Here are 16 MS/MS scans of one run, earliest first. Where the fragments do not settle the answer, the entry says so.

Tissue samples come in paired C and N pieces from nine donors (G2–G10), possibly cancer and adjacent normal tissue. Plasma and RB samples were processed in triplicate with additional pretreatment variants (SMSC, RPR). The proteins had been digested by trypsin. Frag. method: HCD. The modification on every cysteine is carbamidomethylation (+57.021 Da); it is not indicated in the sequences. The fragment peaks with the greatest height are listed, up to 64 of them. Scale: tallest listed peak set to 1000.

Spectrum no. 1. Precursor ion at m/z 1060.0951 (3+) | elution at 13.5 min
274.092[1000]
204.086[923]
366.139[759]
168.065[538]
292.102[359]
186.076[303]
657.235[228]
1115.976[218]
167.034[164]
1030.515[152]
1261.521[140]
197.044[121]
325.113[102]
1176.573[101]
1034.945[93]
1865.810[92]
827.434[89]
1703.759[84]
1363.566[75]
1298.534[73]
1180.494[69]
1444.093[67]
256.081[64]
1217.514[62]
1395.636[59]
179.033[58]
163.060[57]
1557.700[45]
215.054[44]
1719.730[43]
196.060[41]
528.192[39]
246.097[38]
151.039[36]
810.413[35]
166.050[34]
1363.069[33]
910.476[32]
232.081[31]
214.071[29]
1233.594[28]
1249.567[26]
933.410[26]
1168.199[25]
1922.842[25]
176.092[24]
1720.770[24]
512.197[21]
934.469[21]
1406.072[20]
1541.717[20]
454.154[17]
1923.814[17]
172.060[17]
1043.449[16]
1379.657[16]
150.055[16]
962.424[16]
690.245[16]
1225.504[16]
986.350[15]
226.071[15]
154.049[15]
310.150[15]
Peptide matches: no reliable match
Precursor neutral mass: 3177.263 Da

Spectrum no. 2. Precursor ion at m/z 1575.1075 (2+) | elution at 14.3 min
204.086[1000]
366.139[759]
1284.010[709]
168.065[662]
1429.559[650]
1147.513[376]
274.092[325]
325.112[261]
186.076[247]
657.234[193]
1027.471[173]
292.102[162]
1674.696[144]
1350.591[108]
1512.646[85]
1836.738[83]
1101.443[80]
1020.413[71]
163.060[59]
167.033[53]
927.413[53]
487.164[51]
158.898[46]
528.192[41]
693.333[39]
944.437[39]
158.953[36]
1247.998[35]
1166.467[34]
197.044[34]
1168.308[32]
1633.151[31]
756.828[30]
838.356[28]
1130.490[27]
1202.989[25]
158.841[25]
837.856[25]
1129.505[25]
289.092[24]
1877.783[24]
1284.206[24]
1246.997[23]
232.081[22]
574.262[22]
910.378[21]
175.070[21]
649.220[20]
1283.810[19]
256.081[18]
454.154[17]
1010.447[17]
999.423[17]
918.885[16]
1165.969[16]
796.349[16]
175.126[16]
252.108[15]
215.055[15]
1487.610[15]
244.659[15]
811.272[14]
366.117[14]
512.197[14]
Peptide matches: unknown
Precursor neutral mass: 3148.200 Da

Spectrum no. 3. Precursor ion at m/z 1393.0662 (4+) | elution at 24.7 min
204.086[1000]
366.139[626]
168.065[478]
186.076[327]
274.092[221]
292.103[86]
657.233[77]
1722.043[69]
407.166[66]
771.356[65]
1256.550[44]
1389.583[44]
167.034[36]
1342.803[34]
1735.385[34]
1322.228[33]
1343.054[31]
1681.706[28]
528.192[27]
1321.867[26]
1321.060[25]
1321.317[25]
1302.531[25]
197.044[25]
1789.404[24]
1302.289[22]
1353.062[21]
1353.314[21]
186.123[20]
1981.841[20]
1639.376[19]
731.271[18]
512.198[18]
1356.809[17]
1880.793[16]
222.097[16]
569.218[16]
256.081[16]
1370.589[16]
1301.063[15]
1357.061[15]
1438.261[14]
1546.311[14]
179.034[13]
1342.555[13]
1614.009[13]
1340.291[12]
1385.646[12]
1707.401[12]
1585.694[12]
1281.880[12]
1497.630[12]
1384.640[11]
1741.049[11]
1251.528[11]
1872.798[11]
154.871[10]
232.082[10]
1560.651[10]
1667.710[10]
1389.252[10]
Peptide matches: no confident match
Precursor neutral mass: 5568.236 Da

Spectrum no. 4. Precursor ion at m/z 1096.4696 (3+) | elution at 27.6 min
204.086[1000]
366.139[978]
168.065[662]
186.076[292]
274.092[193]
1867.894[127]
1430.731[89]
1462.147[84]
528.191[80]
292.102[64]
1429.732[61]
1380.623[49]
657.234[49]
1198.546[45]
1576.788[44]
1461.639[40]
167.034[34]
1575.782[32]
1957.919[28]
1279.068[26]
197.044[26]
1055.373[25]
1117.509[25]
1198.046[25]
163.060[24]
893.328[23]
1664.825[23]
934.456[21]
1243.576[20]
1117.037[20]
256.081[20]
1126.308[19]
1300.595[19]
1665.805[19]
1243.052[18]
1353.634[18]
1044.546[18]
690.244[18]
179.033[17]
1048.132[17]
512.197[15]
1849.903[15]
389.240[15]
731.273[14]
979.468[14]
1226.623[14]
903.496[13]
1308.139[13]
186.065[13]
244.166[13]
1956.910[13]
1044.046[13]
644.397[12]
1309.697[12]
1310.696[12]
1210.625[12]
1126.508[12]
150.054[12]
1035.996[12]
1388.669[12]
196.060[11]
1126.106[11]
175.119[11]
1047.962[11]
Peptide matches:
1. ETNTTSQMQAALLEK carrying about 1623 Da of N-glycan of unsettled composition (90%)
Precursor neutral mass: 3286.387 Da
Fragment assignments: 204.086: HexNAc, 366.139: HexHexNAc, 168.065: HexNAc-2H2O, 186.076: HexNAc-H2O, 1867.894: Y1, 528.191: Hex2HexNAc, 1198.546: Y4²⁺+i, 1279.068: Y5²⁺, 1198.046: Y4²⁺, 1664.825: Y0, 934.456: Y1²⁺, 1117.037: Y3²⁺, 389.240: y3, 903.496: y8, 644.397: y6, 1035.996: Y2²⁺

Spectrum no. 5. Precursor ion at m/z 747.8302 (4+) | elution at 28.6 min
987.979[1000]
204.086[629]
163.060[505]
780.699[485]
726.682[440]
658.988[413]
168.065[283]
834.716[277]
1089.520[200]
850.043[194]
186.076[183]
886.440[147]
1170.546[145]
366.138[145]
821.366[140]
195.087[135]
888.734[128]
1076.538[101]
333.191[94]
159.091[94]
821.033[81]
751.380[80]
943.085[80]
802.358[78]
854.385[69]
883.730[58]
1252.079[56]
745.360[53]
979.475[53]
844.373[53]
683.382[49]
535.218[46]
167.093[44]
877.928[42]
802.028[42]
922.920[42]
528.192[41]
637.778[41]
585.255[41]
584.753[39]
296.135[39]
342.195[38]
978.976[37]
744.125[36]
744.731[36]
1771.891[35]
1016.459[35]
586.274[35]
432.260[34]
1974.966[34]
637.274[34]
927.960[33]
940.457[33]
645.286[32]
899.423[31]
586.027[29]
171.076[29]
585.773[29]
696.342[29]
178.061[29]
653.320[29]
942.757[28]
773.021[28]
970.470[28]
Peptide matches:
1. GHTN(HexNAc2Hex5)GTKPLDGFDVWK (90%)
Modified residues: an N-glycan of composition HexNAc2Hex5 on N4
Formula: C126H194N24O59
Precursor neutral mass: 2987.292 Da
Fragment assignments: 987.979: Y1²⁺, 204.086: HexNAc, 780.699: Y3³⁺, 726.682: Y2³⁺, 658.988: Y1³⁺, 168.065: HexNAc-2H2O, 834.716: Y4³⁺, 1089.520: Y2²⁺, 186.076: HexNAc-H2O, 886.440: Y0²⁺, 1170.546: Y3²⁺, 366.138: HexHexNAc, 195.087: b2, 888.734: Y5³⁺, 1076.538: y9, 333.191: y2, 159.091: immonium W, 751.380: y6, 167.093: a2, 528.192: Hex2HexNAc, 296.135: b3, 586.274: Y3⁴⁺+2i, 432.260: y3, 1974.966: Y1, 645.286: internal PLDGFD, 586.027: Y3⁴⁺+i, 585.773: Y3⁴⁺, 696.342: b7

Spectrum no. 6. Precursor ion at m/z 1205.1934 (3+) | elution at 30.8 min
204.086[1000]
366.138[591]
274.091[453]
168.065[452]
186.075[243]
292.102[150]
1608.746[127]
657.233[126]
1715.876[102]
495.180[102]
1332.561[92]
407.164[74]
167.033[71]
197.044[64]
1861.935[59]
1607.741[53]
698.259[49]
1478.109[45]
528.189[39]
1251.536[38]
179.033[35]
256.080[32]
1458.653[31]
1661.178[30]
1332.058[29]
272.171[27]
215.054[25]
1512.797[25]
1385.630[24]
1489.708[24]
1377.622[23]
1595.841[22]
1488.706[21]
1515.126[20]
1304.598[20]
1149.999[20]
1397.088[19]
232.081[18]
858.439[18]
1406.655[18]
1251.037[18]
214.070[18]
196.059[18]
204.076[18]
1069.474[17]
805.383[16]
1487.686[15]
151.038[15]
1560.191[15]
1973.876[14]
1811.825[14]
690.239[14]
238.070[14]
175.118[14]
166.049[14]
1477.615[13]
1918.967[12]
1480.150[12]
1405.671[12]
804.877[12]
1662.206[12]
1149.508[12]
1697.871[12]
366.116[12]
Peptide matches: unidentified
Precursor neutral mass: 3612.558 Da

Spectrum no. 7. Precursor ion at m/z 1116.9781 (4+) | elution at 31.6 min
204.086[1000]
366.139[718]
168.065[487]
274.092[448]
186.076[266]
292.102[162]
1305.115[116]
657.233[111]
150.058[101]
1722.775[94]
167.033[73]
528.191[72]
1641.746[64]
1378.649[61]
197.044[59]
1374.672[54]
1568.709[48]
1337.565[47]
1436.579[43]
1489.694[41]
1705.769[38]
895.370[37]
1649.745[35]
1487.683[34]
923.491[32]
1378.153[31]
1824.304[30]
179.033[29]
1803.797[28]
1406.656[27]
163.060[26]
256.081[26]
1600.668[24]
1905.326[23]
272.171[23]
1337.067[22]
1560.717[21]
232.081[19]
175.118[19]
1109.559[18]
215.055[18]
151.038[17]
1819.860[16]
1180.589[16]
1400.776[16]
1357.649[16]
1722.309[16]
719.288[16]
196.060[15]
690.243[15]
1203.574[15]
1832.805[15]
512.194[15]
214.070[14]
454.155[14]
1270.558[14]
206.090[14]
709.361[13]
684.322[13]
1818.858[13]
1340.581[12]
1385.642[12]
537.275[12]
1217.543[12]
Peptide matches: not identified
Precursor neutral mass: 4463.883 Da

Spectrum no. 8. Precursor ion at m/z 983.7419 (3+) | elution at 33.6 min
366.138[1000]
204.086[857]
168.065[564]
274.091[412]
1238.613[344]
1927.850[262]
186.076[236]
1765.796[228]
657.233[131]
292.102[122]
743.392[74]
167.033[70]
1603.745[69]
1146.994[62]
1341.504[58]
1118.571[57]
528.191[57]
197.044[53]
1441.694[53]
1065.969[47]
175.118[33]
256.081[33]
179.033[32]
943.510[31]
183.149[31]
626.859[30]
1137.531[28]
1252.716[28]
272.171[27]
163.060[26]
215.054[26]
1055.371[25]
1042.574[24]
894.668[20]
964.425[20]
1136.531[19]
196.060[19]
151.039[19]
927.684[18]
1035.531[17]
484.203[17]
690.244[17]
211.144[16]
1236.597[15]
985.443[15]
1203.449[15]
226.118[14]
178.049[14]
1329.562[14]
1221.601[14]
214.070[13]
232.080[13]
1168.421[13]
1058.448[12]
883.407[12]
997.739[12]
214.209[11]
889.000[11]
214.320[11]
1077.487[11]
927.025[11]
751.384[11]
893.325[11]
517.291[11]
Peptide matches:
1. GN(HexNAc4Hex5NeuAc1)LSFGWVR (90%)
Modified residues: an N-glycan of composition HexNAc4Hex5NeuAc1 on N2
Formula: C121H189N19O65
Precursor neutral mass: 2948.204 Da
Fragment assignments: 366.138: HexHexNAc, 204.086: HexNAc, 168.065: HexNAc-2H2O, 274.091: NeuAc-H2O, 1238.613: Y1, 1927.850: Y5, 186.076: HexNAc-H2O, 1765.796: Y4, 657.233: HexHexNAcNeuAc, 292.102: NeuAc, 1603.745: Y3, 528.191: Hex2HexNAc, 1441.694: Y2, 175.118: y1, 964.425: Y5²⁺, 1035.531: Y0, 883.407: Y4²⁺, 751.384: y6, 517.291: y4

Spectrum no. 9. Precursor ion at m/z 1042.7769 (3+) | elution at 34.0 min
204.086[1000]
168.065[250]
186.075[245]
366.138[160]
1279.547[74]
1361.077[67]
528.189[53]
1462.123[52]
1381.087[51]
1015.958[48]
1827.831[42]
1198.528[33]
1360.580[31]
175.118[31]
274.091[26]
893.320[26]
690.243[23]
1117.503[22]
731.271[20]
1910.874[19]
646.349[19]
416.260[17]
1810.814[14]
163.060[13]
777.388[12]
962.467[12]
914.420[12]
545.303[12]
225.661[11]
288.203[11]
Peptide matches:
1. GTFTDCALAN(HexNAc4Hex3)MTEQIR (90%)
Modified residues: an N-glycan of composition HexNAc4Hex3 on N10
Formula: C125H204N26O62S2
Precursor neutral mass: 3125.309 Da
Fragment assignments: 204.086: HexNAc, 168.065: HexNAc-2H2O, 186.075: HexNAc-H2O, 366.138: HexHexNAc, 1279.547: Y4²⁺, 1361.077: Y5²⁺+i, 528.189: Hex2HexNAc, 1015.958: Y1²⁺, 1827.831: Y0, 1198.528: Y3²⁺, 1360.580: Y5²⁺, 175.118: y1, 1117.503: Y2²⁺, 646.349: y5, 416.260: y3, 777.388: y6, 962.467: y8, 914.420: Y0²⁺, 545.303: y4, 288.203: y2

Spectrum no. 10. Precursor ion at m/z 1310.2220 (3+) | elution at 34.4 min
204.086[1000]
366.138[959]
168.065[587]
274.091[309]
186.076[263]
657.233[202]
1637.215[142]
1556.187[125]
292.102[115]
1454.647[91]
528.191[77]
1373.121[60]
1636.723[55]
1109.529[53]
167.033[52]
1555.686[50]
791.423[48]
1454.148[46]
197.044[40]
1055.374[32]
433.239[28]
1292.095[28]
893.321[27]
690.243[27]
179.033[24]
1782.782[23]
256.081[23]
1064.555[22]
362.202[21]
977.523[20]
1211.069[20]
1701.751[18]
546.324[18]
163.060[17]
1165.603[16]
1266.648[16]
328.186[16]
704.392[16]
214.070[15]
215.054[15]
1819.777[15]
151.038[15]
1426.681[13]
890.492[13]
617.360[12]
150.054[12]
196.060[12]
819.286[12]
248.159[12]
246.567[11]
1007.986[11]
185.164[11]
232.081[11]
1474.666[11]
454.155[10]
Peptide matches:
1. VIDFN(HexNAc4Hex5NeuAc1)CTTSSVSSALANTK (90%)
Modified residues: an N-glycan of composition HexNAc4Hex5NeuAc1 on N5
Formula: C157H258N28O85S
Precursor neutral mass: 3927.644 Da
Fragment assignments: 204.086: HexNAc, 366.138: HexHexNAc, 168.065: HexNAc-2H2O, 274.091: NeuAc-H2O, 186.076: HexNAc-H2O, 657.233: HexHexNAcNeuAc, 292.102: NeuAc, 1454.647: Y5²⁺+i, 528.191: Hex2HexNAc, 1373.121: Y4²⁺, 1109.529: Y1²⁺, 791.423: y8, 1454.148: Y5²⁺, 433.239: y4, 1292.095: Y3²⁺, 1064.555: y11, 362.202: y3, 977.523: y10, 1211.069: Y2²⁺, 546.324: y5, 1165.603: y12, 1266.648: y13, 328.186: b3, 704.392: y7, 1426.681: y14, 890.492: y9, 617.360: y6, 248.159: y2, 1007.986: Y0²⁺, 185.164: a2

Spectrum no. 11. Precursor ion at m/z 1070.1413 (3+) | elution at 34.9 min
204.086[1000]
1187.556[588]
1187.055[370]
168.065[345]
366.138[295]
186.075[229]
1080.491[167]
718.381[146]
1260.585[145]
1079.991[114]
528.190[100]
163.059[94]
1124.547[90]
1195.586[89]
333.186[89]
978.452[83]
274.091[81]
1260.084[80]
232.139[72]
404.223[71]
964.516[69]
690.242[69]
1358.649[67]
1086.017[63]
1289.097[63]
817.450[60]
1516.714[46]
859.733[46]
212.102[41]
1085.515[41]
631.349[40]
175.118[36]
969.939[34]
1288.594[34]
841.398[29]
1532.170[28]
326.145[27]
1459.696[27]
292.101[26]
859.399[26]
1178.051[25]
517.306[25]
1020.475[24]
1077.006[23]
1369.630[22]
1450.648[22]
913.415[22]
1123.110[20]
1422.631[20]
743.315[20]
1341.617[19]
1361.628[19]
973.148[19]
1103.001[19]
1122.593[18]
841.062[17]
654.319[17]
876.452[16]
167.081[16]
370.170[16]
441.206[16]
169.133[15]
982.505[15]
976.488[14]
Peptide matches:
1. ITPNNNGTYACFVSNLATGR carrying about 1038 Da of N-glycan of unsettled composition (90%)
Precursor neutral mass: 3207.402 Da
Fragment assignments: 204.086: HexNAc, 1187.556: Y1²⁺+i, 1187.055: Y1²⁺, 168.065: HexNAc-2H2O, 366.138: HexHexNAc, 186.075: HexNAc-H2O, 718.381: y7, 1260.585: Y1+Fuc²⁺+i, 528.190: Hex2HexNAc, 1124.547: y10, 1195.586: y11, 333.186: y3, 978.452: y18²⁺, 1260.084: Y1+Fuc²⁺, 232.139: y2, 404.223: y4, 964.516: y9, 1358.649: y12, 1086.017: Y0²⁺+i, 1289.097: Y2²⁺+i, 817.450: y8, 1516.714: y14, 859.733: Y2³⁺+i, 212.102: internal PN, 1085.515: Y0²⁺, 631.349: y6, 175.118: y1, 969.939: y18-NH3²⁺, 1288.594: Y2²⁺, 326.145: internal PNN, 1459.696: y13, 859.399: Y2³⁺, 517.306: y5, 1369.630: Y3²⁺, 1450.648: Y4²⁺, 913.415: Y3³⁺, 1341.617: y12-NH3, 1361.628: Y2+Fuc²⁺, 654.319: b6

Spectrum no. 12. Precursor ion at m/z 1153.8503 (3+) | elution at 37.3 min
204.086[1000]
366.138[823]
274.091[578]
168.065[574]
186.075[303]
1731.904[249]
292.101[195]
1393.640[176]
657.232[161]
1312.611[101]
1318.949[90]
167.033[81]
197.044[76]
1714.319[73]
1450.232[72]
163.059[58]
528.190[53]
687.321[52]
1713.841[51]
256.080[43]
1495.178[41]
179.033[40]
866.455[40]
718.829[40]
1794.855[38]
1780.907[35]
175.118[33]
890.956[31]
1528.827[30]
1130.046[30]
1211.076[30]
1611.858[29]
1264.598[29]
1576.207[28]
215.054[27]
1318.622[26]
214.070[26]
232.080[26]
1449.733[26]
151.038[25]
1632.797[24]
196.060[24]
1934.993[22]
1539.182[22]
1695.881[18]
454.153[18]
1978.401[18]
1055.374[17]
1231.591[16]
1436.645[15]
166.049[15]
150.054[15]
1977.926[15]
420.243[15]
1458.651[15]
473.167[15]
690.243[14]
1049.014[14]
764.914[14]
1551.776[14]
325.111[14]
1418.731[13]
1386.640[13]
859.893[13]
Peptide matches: unknown
Precursor neutral mass: 3458.529 Da

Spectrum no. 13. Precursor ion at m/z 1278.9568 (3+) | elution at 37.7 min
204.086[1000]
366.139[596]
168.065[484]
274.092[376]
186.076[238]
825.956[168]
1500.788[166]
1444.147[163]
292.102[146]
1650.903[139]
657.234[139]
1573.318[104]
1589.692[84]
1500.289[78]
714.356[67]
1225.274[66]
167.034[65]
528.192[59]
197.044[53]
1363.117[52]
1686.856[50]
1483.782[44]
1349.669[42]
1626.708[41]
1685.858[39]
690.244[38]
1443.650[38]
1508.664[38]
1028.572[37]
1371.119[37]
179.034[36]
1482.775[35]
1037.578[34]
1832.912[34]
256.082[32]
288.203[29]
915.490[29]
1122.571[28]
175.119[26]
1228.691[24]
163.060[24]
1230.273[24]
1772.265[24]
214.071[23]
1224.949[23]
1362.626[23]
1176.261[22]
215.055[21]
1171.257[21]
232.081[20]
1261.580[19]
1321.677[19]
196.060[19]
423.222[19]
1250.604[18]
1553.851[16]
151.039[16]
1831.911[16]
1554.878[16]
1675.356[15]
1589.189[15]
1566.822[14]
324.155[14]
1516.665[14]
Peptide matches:
1. RSNYTPITNVPPEVTVLTNSPVELR, glycosylated (about 1038 Da of glycan, composition uncertain) (90%)
Precursor neutral mass: 3833.849 Da
Fragment assignments: 204.086: HexNAc, 366.139: HexHexNAc, 168.065: HexNAc-2H2O, 186.076: HexNAc-H2O, 825.956: y15²⁺, 1500.788: Y1²⁺+i, 1650.903: y15, 1573.318: Y1+Fuc²⁺, 1500.289: Y1²⁺, 528.192: Hex2HexNAc, 1028.572: y9, 288.203: y2, 915.490: y8, 175.119: y1, 1228.691: y11, 1230.273: Y5³⁺, 1176.261: Y4³⁺, 423.222: internal VPPE, 1553.851: y14, 324.155: internal PPE

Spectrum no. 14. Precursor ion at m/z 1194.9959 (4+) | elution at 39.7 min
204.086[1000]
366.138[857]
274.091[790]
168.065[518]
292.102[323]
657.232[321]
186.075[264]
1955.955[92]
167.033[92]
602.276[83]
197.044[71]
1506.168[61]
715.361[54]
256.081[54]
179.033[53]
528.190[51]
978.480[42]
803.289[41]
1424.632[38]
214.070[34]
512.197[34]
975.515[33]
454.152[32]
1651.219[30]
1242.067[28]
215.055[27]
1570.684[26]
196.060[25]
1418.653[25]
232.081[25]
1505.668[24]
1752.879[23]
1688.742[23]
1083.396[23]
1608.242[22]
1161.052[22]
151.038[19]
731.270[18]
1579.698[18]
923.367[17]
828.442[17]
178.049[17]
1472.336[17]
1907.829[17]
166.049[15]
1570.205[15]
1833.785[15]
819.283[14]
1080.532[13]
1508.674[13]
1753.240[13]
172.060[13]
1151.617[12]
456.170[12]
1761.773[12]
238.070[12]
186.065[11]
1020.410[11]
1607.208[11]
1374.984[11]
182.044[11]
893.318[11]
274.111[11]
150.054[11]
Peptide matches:
1. YTGNASALFILPDQDK, glycosylated (about 3024 Da of glycan, composition uncertain) (90%)
Precursor neutral mass: 4775.954 Da
Fragment assignments: 204.086: HexNAc, 366.138: HexHexNAc, 274.091: NeuAc-H2O, 168.065: HexNAc-2H2O, 292.102: NeuAc, 657.232: HexHexNAcNeuAc, 186.075: HexNAc-H2O, 1955.955: Y1, 602.276: y5, 715.361: y6, 528.190: Hex2HexNAc, 978.480: Y1²⁺, 512.197: HexHexNAcFuc, 975.515: y8, 1242.067: Y4²⁺, 1752.879: Y0, 1161.052: Y3²⁺, 828.442: y7, 1151.617: b11, 456.170: internal PDQD

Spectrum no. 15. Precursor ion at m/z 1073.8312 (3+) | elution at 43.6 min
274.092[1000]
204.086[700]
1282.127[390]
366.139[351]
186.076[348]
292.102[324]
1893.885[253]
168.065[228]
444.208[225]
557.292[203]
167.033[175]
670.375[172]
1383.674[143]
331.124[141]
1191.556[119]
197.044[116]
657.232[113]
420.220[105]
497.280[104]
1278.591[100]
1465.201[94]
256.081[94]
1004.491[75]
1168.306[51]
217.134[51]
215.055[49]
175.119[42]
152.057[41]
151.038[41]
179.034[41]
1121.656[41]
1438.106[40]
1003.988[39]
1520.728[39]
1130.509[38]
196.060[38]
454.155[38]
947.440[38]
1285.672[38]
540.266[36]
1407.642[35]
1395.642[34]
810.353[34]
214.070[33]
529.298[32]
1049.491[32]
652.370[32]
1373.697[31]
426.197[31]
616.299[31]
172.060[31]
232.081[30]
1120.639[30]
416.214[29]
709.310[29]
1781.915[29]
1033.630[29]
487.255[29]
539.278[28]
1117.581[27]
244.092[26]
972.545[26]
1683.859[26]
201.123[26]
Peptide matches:
1. SDQLILPFELESPNVATSSDSGTR and O-linked sugar of composition HexNAc1Hex1NeuAc1 (+656.228 Da), position not fixed by the fragments (90%)
Precursor neutral mass: 3218.472 Da
Fragment assignments: 274.092: NeuAc-H2O, 204.086: HexNAc, 1282.127: Y0²⁺, 366.139: HexHexNAc, 186.076: HexNAc-H2O, 292.102: NeuAc, 1893.885: y18, 168.065: HexNAc-2H2O, 444.208: b4, 557.292: b5, 670.375: b6, 1383.674: Y1²⁺, 331.124: b3, 1191.556: y12, 657.232: HexHexNAcNeuAc, 420.220: y4, 1278.591: y13, 1004.491: y19²⁺+i, 175.119: y1, 1003.988: y19²⁺, 1520.728: y15, 947.440: y18²⁺, 1285.672: b11, 540.266: b5-NH3, 1407.642: y14, 810.353: y8, 529.298: a5, 652.370: b6-H2O, 426.197: b4-H2O, 616.299: internal PFELE, 416.214: a4, 709.310: y7, 487.255: internal LPFE, 539.278: b5-H2O, 244.092: internal DQ

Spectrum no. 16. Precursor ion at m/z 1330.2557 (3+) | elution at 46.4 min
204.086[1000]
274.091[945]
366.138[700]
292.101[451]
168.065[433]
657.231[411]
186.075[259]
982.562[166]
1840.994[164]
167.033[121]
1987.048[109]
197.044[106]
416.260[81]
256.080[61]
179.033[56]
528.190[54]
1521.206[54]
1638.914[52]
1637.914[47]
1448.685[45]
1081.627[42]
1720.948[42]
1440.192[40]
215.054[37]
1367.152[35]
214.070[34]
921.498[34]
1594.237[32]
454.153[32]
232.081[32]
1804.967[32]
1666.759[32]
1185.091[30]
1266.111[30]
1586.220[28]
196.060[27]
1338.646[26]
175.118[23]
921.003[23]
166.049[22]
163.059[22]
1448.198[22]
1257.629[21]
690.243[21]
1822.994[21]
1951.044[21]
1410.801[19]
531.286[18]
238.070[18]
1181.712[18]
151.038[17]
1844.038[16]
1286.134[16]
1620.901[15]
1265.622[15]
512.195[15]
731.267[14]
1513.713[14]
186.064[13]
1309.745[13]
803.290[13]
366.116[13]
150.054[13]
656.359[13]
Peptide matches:
1. N(HexNAc4Hex5Fuc1NeuAc2)LTEVVPQLLDQLR (90%)
Modified residues: an N-glycan of composition HexNAc4Hex5Fuc1NeuAc2 on N1
Formula: C162H270N26O88
Precursor neutral mass: 3987.745 Da
Fragment assignments: 204.086: HexNAc, 274.091: NeuAc-H2O, 366.138: HexHexNAc, 292.101: NeuAc, 168.065: HexNAc-2H2O, 657.231: HexHexNAcNeuAc, 186.075: HexNAc-H2O, 982.562: y8, 1840.994: Y1, 1987.048: Y1+Fuc, 416.260: y3, 528.190: Hex2HexNAc, 1638.914: Y0+i, 1637.914: Y0, 1081.627: y9, 921.498: Y1²⁺+i, 175.118: y1, 921.003: Y1²⁺, 1410.801: y12, 531.286: y4, 1265.622: Y5²⁺, 512.195: HexHexNAcFuc, 1309.745: y11, 656.359: b6